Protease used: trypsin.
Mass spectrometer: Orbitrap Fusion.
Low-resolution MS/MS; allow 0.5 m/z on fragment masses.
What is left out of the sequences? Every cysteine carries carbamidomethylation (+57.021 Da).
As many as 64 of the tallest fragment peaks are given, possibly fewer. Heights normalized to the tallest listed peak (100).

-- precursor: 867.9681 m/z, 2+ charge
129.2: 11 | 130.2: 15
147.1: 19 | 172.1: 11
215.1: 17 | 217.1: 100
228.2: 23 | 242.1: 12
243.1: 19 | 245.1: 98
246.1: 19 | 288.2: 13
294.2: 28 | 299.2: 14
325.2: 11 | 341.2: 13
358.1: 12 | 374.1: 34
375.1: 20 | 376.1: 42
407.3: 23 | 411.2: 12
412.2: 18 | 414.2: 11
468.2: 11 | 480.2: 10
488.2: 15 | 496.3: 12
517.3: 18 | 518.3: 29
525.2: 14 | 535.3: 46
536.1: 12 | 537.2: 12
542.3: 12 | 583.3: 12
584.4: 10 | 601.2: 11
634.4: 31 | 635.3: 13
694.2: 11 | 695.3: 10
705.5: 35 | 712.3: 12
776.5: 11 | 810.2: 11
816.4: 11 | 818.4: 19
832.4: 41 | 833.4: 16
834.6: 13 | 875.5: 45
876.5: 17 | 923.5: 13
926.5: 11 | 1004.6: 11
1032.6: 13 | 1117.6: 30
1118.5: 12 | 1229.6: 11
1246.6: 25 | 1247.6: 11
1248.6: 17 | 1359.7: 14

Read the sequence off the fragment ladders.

Converting the precursor at m/z 867.9681 (2+) to neutral mass gives 1733.922 Da.

The y series goes from the C-terminus, and its starting value is water plus a proton (19.018):
y1 147.1: +128.1 = K/Q
y2 294.2: +147.1 = F
y3 407.3: +113.1 = L/I
y4 535.3: +128.0 = K/Q
y5 634.4: +99.1 = V
y6 705.5: +71.1 = A
y7 818.4: +112.9 = L/I
y8 875.5: +57.1 = G
y10 1117.6: +242.1 = tentatively E + L/I, or K/Q + N, order unknown
y11 1246.6: +129.0 = E
y12 1359.7: +113.1 = L/I
From: last y ion; to: whole peptide (MH+); difference: 375.2 = a stretch that the mass alone does not identify

b ladder from the N-terminus, baseline proton = 1.007:
b2 245.1: +244.1 = tentatively D + E, or F + P, or L/I + M, or M(+15.99) + P, order unknown
b3 376.1: +131.0 = M

Combined: [244.1]MLE[242.1]GLAV(K/Q)LF(K/Q). These steps give only the mass of each gap. I and L are not distinguished.

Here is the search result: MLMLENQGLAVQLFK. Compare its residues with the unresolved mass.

The gap of 244.1 is ML, calculated 244.125.
The gap of 242.1 is NQ, calculated 242.102.
The peptide's calculated mass is 1733.921 Da.

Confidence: 99%
Peaks accounted for: 217.1 (a(2)+), 245.1 (b(2)+), 535.3 (y(4)+), 875.5 (y(8)+), 376.1 (b(3)+), 832.4 (a(7)+), 705.5 (y(6)+), 634.4 (y(5)+), 1117.6 (y(10)+), 518.3 (y(4)-NH3+), 294.2 (y(2)+), 1246.6 (y(11)+), 407.3 (y(3)+), 818.4 (y(7)+), 147.1 (y(1)+), 517.3 (y(4)-H2O+), 876.5 (y(8)+ isotope), 1359.7 (y(12)+), 635.3 (y(5)+ isotope), 358.1 (b(3)-H2O+), 536.1 (y(4)+ isotope), 1118.5 (y(10)+ isotope), 1247.6 (y(11)+ isotope), 129.2 (y(1)-H2O+), 1229.6 (y(11)-NH3+)